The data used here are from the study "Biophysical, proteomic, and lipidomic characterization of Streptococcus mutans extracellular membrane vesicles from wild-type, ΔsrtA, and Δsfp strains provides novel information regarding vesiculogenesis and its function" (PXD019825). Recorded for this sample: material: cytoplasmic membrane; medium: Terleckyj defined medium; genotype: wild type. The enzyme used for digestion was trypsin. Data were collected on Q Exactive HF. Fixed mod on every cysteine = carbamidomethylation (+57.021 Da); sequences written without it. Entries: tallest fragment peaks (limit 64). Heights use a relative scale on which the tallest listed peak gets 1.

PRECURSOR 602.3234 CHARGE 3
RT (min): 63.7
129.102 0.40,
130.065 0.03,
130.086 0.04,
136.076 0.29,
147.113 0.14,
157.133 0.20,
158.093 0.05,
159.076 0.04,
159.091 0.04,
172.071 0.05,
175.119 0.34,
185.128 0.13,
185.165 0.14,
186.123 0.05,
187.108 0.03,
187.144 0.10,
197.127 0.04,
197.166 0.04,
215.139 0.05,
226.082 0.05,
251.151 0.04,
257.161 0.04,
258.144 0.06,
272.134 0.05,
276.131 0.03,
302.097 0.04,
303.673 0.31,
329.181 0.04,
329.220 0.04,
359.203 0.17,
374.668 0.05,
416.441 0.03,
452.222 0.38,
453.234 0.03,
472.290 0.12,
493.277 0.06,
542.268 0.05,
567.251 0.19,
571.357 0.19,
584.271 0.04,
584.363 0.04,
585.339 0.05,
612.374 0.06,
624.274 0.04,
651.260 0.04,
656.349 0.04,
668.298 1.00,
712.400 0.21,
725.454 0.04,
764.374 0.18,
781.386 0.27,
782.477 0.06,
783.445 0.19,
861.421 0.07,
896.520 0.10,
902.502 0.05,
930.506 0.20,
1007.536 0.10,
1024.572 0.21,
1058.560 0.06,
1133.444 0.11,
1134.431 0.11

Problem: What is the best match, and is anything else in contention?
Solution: KLLQELGNQITDYNR [confident, 99%]

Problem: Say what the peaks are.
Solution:
175.119  y1
452.222  y3
567.251  y4
668.298  y5
781.386  y6
612.374  b5
725.454  b6
782.477  b7
896.520  b8
1024.572  b9
158.093  y1-NH3
272.134  y2-NH3
172.071  int GN
187.144  int IT-CO
197.127  int IT-H2O
215.139  int IT
136.076  imm(Y)
Probable second peptide in the scan: RLDVLDAFQK, charge 2, m/z 602.84; its peaks: y1 147.113, y4 493.277, b6 712.400, b8 930.506, b9 1058.560